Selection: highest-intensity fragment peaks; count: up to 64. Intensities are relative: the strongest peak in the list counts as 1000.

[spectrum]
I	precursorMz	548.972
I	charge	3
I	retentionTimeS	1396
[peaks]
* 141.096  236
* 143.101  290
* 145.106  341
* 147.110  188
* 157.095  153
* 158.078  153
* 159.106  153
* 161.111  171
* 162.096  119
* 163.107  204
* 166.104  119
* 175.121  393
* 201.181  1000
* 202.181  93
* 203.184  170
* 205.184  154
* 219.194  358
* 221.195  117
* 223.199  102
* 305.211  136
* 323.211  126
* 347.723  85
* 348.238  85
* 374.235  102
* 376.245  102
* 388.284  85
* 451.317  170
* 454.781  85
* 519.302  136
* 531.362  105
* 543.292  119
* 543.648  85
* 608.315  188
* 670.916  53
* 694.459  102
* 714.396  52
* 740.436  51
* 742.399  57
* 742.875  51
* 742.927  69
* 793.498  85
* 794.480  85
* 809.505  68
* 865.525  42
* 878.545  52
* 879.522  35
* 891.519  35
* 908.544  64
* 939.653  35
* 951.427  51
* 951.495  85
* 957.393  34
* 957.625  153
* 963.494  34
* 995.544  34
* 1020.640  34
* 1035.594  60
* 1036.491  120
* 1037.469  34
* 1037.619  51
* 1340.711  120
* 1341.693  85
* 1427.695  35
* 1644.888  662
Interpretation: (itraq8)-STDEVDSK(itraq8)R (0.90)
Modifications: an iTRAQ 8-plex tag on the N-terminus and an iTRAQ 8-plex tag on K8 | Chemical formula: C54[13C]14H117N19[15N]2O25 | Calculated monoisotopic mass: 1643.8940 Da | Cleavages seen: 4 of 8 | Protein match: Spectrin beta chain, non-erythrocytic 1 (SPTBN1, Q01082) | Position in protein: 1452-1460 | Protein's organism: Homo sapiens
Ions assigned: y1 at 175.121, y3²⁺ at 347.723, y5²⁺ at 454.781, y6²⁺ at 519.302, p-NH3³⁺ at 543.292, b3 at 608.315, y3 at 694.459, y5-NH3 at 891.519, y5 at 908.544

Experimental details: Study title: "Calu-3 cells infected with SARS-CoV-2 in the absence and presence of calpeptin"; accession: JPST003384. Source species: Homo sapiens. Experimental condition: strain: Calu-3; material: cells. For digestion, trypsin was used. Recorded on TripleTOF 5600.